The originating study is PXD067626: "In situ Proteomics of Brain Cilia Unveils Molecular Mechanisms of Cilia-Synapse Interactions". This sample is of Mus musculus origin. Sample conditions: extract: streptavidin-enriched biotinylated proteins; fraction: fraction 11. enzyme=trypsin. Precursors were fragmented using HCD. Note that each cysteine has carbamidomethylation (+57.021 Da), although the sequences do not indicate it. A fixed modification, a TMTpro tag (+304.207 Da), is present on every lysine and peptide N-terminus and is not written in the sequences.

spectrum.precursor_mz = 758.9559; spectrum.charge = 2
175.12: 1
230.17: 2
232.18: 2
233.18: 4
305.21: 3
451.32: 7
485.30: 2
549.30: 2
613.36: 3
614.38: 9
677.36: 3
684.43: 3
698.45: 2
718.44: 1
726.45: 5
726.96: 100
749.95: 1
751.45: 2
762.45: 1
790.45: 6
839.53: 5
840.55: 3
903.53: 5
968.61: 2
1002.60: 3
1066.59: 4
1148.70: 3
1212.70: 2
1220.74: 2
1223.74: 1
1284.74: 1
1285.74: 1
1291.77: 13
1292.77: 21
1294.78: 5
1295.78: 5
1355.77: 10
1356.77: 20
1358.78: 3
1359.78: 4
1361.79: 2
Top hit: PM[Oxidation]QILYK
Match confidence: 80%
Next best: P[Oxidation]MQILYK (15%)
Positional isomers that this scan does not fully resolve.
Protein: CCR4-NOT transcription complex subunit 1 (Cnot1, Q6ZQ08) | Protein positions: 2086-2092 | Observed mass: 1515.897 Da
Peak labels (best match): 726.96 p-CH4SO 2+, 614.38 y2, 451.32 y1, 790.45 b4, 903.53 b5, 839.53 b5-CH4SO, 726.45 b4-CH4SO, 1066.59 b6, 305.21 whole tag, 840.55 y4, 1002.60 b6-CH4SO, 613.36 b3-CH4SO, 677.36 b3, 968.61 y5, 485.30 b2-CH4SO, 549.30 b2, 749.95 p-H2O 2+, 762.45 a4